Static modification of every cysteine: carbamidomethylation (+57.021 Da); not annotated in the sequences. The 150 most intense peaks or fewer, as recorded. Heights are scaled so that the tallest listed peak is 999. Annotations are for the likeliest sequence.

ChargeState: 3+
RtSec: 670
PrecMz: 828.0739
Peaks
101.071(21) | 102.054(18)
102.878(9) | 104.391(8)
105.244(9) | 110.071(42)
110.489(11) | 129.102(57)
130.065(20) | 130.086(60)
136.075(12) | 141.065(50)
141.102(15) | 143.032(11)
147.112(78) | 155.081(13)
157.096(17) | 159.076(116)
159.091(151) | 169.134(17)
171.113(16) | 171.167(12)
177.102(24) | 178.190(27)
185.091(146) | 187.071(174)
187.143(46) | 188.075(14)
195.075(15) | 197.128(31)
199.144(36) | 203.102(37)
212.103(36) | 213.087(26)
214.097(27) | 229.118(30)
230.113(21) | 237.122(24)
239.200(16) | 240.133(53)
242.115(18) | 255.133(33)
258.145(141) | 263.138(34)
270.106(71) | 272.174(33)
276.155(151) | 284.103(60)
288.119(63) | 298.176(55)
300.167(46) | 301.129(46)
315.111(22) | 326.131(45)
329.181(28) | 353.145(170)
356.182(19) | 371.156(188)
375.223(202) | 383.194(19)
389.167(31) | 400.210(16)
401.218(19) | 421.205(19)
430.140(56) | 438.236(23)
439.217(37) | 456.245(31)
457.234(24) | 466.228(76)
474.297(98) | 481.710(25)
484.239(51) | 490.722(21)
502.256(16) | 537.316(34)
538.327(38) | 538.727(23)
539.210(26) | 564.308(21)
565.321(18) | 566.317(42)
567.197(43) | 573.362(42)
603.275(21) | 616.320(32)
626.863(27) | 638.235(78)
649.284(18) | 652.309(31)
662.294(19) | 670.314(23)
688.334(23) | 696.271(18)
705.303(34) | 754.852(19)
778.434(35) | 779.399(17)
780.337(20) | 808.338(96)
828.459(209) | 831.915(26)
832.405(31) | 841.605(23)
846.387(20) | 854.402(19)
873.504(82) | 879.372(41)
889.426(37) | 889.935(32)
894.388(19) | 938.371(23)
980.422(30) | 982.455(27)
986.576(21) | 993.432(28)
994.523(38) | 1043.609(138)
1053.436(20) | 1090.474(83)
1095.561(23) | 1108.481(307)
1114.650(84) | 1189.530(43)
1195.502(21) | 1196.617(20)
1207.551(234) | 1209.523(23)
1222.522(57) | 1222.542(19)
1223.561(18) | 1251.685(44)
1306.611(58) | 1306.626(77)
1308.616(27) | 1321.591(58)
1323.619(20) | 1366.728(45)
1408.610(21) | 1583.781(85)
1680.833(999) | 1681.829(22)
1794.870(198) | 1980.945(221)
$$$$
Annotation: 147.112 = y1 +K | 276.155 = y2 +E | 375.223 = y3 +V | 474.297 = y4 +V | 573.362 = y5 +V | 873.504 = y8 +ATQ | 986.576 = y9 +I | 1043.609 = y10 +G | 1114.650 = y11 +A | 1251.685 = y12 +H | 1366.728 = y13 +D | 1583.781 = y15 +GC | 1680.833 = y16 +P | 1794.870 = y17 +N | 1980.945 = y18 +W | 187.071 = b2 +GE | 288.119 = b3 +T | 389.167 = b4 +T | 502.256 = b5 +L | 688.334 = b6 +W | 129.102 = y1-H2O | 130.086 = y1-NH3 | 258.145 = y2-H2O | 831.915 = y16-H2O²⁺ | 832.405 = y16-NH3²⁺ | 889.426 = y17-NH3²⁺ | 982.455 = y18-NH3²⁺ | 270.106 = b3-H2O | 371.156 = b4-H2O | 484.239 = b5-H2O | 670.314 = b6-H2O | 159.076 = a2 | 155.081 = internal-PG | 171.113 = internal-GI | 185.091 = internal-TT-H2O | 199.144 = internal-VV | 203.102 = internal-TT | 212.103 = internal-NP | 229.118 = internal-VE | 230.113 = internal-TQ | 301.129 = internal-WN | 315.111 = internal-PGC | 329.181 = internal-TQV | 401.218 = internal-TLW | 430.140 = internal-PGCD | 567.197 = internal-PGCDH | 638.235 = internal-PGCDHA | 101.071 = imm Q | 102.054 = imm E | 110.071 = imm H | 159.091 = imm W | 188.075 = b2+i | 889.935 = y17-NH3²⁺+i | 1681.829 = y16+i
Rank 1: GETTLWNPGCDHAGIATQVVVEK - secure, 99%
PTMs: only the fixed ones
Calculated mass: 2481.1958 Da
Intensity explained: 57%
Cleavages seen: 18 of 22
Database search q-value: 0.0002

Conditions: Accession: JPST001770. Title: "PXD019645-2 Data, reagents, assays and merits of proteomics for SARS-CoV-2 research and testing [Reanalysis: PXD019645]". Digestion protease: trypsin. Analysis was carried out on Orbitrap Fusion Lumos.